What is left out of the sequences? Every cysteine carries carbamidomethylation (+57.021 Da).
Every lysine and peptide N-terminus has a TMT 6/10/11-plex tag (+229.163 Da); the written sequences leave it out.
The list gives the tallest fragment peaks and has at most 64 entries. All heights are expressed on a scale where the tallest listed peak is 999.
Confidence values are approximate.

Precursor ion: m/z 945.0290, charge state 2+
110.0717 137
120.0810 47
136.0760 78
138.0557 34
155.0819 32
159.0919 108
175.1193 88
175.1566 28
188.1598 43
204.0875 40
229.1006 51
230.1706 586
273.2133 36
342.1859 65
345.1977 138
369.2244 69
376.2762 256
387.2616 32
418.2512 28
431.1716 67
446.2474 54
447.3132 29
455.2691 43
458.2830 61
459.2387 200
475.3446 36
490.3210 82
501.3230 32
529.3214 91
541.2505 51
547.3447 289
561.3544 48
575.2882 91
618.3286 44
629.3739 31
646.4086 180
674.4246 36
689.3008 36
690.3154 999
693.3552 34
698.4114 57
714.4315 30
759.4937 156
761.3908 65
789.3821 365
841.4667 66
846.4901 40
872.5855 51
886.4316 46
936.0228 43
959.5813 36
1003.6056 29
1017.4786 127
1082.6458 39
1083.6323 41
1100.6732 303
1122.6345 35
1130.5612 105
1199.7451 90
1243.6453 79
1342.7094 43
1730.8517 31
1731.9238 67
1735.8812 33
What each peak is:
229.10  PM internal
230.17  intact tag
342.19  PMI internal
345.20  b1
376.28  y1
418.25  a2
446.25  b2
455.27  PMIL internal
490.32  y2
547.34  y3
575.29  b3
646.41  y4
690.32  b4
759.49  y5
761.39  a5
789.38  b5
872.59  y6
886.43  b6
936.02  p-18^2
1017.48  b7
1100.67  y8
1130.56  b8
1199.75  y9
1243.65  b9
1342.71  b10
Sequence: DTEDVPMILVGNK (0.99)
Formula: C77[13C]8H143N17[15N]2O26S
Precursor mass error: +2.8 ppm
Bonds covered: 12 of 12
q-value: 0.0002
Protein's organism: Homo sapiens
Neutral mass: 1888.043 Da

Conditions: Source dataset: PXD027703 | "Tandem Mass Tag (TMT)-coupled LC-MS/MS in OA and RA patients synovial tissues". Biological source: Homo sapiens. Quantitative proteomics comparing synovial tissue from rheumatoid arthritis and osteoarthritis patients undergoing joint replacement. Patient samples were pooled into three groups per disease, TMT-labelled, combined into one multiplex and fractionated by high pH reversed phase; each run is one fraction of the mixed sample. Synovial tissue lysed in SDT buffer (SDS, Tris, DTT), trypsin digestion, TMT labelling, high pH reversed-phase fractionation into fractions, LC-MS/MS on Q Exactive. Conditions of this sample: run type: fraction series; material: synovial tissue; mixed groups: rheumatoid arthritis pools and osteoarthritis pools; extract: high pH reversed-phase peptide fraction. Proteolytic enzyme: trypsin. The instrument in this experiment was Q Exactive; ions were fragmented by HCD.